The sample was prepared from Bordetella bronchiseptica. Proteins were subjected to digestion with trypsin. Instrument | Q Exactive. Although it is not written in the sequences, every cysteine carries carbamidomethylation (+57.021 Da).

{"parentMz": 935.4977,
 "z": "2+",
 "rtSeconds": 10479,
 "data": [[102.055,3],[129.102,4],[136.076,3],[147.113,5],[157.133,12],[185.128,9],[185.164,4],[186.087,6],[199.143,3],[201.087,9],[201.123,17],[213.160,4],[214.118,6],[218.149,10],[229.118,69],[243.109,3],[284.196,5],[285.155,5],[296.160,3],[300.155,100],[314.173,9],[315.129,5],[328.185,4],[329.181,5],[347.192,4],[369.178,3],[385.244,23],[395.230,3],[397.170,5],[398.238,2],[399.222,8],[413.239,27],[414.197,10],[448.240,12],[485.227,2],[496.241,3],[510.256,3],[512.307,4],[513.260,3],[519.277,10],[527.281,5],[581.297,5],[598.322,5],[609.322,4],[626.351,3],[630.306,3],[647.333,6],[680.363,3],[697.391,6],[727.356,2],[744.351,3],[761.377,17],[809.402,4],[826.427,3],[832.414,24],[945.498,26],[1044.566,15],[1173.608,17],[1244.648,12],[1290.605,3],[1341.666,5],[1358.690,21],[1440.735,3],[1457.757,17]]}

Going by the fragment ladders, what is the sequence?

Given a precursor m/z of 935.4977 and a charge of 2+, the neutral mass equals 1868.981 Da.

Reading the y ions from the C-terminus, with water plus a proton (19.018) as the start:
y1 147.113: +128.095 = K
y2 218.149: +71.036 = A
y3 347.192: +129.043 = E
y4 448.240: +101.048 = T
y5 519.277: +71.037 = A
y6 647.333: +128.056 = Q
y7 761.377: +114.044 = N
y8 832.414: +71.037 = A
y9 945.498: +113.084 = L/I
y10 1044.566: +99.068 = V
y11 1173.608: +129.042 = E
y12 1244.648: +71.040 = A
y13 1358.690: +114.042 = N
y14 1457.757: +99.067 = V
From the last y ion up to MH+: 412.23 = an unassigned stretch

Here is the b series, read from the N-terminus and starting from a proton (1.007):
b2 229.118: +228.111 = possibly D + L/I, or E + V, or M + P
b3 300.155: +71.037 = A
b4 413.239: +113.084 = L/I
b5 512.307: +99.068 = V
b6 626.351: +114.044 = N
b7 697.391: +71.040 = A
b8 826.427: +129.036 = E

Result: <228.111>ALVNAEVLANQATEAK, incomplete where a mass is shown. L stands for leucine or isoleucine, which have the same mass.

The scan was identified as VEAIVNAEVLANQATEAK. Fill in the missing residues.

VE accounts for the 228.111 gap (calc. 228.111).
The peptide's calculated mass is 1868.984 Da.

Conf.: near certain, 99%
Peak assignments:
ion	m/z
b_3	300.155
b_2	229.118
b_4	413.239
y_9	945.498
y_8	832.414
a_4	385.244
y_13	1358.690
a_2	201.123
y_14	1457.757
y_11	1173.608
y_7	761.377
y_10	1044.566
y_12	1244.648
internal AI-CO	157.133
y_4	448.240
y_5	519.277
internal VNAE	414.197
y_2	218.149
internal EAI	314.173
internal EA	201.087
internal AI	185.128
internal NA	186.087
y_6	647.333
b_7	697.391
internal VN	214.118
internal VNA	285.155
y_1	147.113
y_3-H2O	329.181
internal NAE	315.129
internal AIV	284.196
y_13-NH3	1341.666
y_1-H2O	129.102
b_5	512.307
y_3	347.192
b_6-NH3	609.322
internal IV	213.160
internal IV-CO	185.164
b_8-NH3	809.402
b_7-NH3	680.363
internal NQ	243.109
b_8	826.427
immonium E	102.055
b_4-H2O	395.230
internal EAI-H2O	296.160
y_6-NH3	630.306
y_14-NH3	1440.735
b_6	626.351
y_7-NH3	744.351
internal AIVN	398.238